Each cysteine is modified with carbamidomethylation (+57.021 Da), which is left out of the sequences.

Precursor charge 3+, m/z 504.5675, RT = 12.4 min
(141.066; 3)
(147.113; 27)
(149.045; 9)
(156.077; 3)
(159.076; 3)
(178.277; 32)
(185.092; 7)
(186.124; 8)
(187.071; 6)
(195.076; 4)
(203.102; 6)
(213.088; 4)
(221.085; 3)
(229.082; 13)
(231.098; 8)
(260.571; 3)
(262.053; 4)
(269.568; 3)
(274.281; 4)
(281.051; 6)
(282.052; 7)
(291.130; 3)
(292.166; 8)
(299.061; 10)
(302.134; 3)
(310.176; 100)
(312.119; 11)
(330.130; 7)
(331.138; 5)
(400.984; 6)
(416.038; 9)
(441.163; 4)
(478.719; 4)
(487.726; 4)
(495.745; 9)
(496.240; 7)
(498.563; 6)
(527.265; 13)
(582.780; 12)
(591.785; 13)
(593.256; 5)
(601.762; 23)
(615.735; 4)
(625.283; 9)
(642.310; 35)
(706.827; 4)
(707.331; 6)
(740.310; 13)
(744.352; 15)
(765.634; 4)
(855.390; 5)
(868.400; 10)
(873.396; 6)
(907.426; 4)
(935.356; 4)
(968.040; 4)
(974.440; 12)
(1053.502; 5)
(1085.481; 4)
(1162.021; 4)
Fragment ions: {"y1": 147.113, "int(EG-CO)": 159.076, "int(GK)": 186.124, "int(EG)": 187.071, "int(ET-CO)": 203.102, "int(ET-H2O)": 213.088, "b2": 229.082, "int(ET)": 231.098, "y2-H2O": 292.166, "a3": 302.134, "y2": 310.176, "b3-H2O": 312.119, "b3": 330.130, "b4-H2O": 441.163, "y4": 496.240, "precursor-H2O+++": 498.563, "y9++": 527.265, "y10-H2O++": 582.780, "y10++": 591.785, "b11++": 601.762, "y5": 625.283, "y11++": 642.310, "y12++": 706.827, "y12++ isotope": 707.331, "y6": 740.310, "y7": 868.400}
Peptide candidates:
- (ac)-GETEGKKDEADYK (99%)
Elemental formula: C63H98N16O27 | Calculated mass: 1510.6787 Da | Error: +1.3 ppm | Intensity explained: 63% | Backbone bonds with an ion: 10 of 12 | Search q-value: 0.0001 | Measured neutral mass: 1510.681 Da | Order taken from the database: G5-K6, A10-D11

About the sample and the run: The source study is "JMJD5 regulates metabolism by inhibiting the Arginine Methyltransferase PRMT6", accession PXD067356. Species in the dataset: Homo sapiens and Mus musculus. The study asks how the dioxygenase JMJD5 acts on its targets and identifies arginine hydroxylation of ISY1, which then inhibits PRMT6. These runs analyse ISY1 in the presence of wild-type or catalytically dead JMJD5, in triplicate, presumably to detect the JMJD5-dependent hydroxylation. Recorded for this sample: genotype: JMJD5 wild type. The digesting enzyme was trypsin. Measured on Orbitrap Fusion Lumos (HCD).